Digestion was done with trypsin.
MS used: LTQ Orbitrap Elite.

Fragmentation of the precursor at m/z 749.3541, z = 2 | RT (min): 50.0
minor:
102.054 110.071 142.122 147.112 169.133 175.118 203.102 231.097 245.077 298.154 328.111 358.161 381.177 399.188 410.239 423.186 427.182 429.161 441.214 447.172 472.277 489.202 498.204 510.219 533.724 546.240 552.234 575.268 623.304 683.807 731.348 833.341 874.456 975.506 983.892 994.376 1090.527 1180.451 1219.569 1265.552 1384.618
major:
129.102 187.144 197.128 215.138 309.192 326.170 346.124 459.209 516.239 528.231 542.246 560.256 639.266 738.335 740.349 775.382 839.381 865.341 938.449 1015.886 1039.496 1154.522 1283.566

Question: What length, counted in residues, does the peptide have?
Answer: It has 13 residues.

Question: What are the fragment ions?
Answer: 147.112: y(1); 423.186: y(3); 552.234: y(4); 639.266: y(5); 738.335: y(6); 839.381: y(7); 938.449: y(8); 1039.496: y(9); 1154.522: y(10); 1283.566: y(11); 1384.618: y(12); 215.138: b(2); 459.209: b(4); 560.256: b(5); 129.102: y(1)-H2O; 575.268: y(5)-CH4SO; 775.382: y(7)-CH4SO; 874.456: y(8)-CH4SO; 1090.527: y(10)-CH4SO; 1219.569: y(11)-CH4SO; 1265.552: y(11)-H2O; 683.807: y(12)-H2O 2+; 197.128: b(2)-H2O; 326.170: b(3)-H2O; 542.246: b(5)-H2O; 187.144: a(2); 740.349: p-H2O 2+; 203.102: TE-CO internal; 231.097: TE internal; 245.077: ED internal; 328.111: TED-H2O internal; 346.124: TED internal; 447.172: TEDT internal; 102.054: immonium E

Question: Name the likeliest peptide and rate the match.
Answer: LTEDTVTVSEM[+15.9949]EK
Estimated confidence: 99%